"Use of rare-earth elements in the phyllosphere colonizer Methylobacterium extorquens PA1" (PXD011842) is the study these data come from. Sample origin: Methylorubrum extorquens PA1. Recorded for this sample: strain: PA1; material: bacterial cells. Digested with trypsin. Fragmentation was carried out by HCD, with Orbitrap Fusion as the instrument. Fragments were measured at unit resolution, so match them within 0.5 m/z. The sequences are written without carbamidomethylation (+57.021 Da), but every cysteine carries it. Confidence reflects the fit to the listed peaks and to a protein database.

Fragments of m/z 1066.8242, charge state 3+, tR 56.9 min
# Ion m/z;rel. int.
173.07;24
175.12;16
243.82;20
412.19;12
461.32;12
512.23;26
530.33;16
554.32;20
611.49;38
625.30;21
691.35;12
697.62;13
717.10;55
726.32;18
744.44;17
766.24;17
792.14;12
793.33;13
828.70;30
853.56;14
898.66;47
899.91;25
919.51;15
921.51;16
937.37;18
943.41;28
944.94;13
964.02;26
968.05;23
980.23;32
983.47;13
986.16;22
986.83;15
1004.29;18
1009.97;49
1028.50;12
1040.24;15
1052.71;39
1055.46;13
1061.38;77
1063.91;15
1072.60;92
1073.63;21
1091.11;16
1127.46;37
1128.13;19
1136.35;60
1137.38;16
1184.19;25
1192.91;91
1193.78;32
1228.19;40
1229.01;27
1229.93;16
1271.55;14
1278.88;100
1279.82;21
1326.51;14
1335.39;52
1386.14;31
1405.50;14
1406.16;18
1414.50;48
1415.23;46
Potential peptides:
* (+43.01)-EAQGTLTALQSENENHPDIADRASSETDR, probability 0.80
Precursor neutral mass: 3197.451 Da
Peak assignments:
ion	m/z
y23++	1278.88
y21++	1192.91
y20++	1136.35
y13++	717.10
y24++ or y12	1335.39
y28+++	1009.97
y26++	1414.50
y22++	1228.19
y25++	1386.14
y26+++	943.41
y17++	964.02
b5-H2O	512.23
b1	173.07
y27+++	986.16
b6-H2O	625.30
y10++	554.32
b7-H2O	726.32
b7	744.44
y1	175.12
y8	921.51
b5	530.33
y18++ or a10	1028.50
y8++	461.32
b4-NH3	412.19